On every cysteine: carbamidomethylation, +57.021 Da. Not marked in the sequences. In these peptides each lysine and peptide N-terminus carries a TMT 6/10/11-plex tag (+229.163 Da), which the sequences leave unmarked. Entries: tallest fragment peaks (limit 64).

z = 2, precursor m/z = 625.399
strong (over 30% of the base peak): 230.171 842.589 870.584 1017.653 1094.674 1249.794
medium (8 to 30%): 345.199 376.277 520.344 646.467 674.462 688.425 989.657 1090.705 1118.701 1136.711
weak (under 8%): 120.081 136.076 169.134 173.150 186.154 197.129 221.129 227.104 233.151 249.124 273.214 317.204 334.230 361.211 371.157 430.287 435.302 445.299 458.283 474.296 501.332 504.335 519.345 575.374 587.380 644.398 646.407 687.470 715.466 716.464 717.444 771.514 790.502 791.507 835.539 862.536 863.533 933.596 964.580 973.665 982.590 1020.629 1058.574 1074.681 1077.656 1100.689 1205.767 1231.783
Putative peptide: SKPVFTL - probable
Modified residues: only the fixed ones
Matched intensity: 57%
Cleavages seen: 6 of 6
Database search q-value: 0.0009
Taxon: Cupriavidus necator
Termini: one end was not made by the enzyme
Stretches of unproven order: none
Explained peaks:
parent+	1249.794
cleaved tag	230.171
b4+	870.584
b5+	1017.653
a4+	842.589
a5+	989.657
b2+	674.462
a2+	646.467
b6+	1118.701
a6+	1090.705
imm F	120.081
b1+	317.204
y2+	233.151
b3+	771.514
b6-H2O+	1100.689
y6+	933.596

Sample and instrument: Organism of origin: Cupriavidus necator H16. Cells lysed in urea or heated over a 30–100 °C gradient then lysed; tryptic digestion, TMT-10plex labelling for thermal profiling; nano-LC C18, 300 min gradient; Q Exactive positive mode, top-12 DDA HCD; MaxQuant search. Experimental condition: strain: H16; material: cells. Protease for the digest: trypsin. These spectra were measured on Q Exactive. Note that fragments of known charge are reported as if singly charged.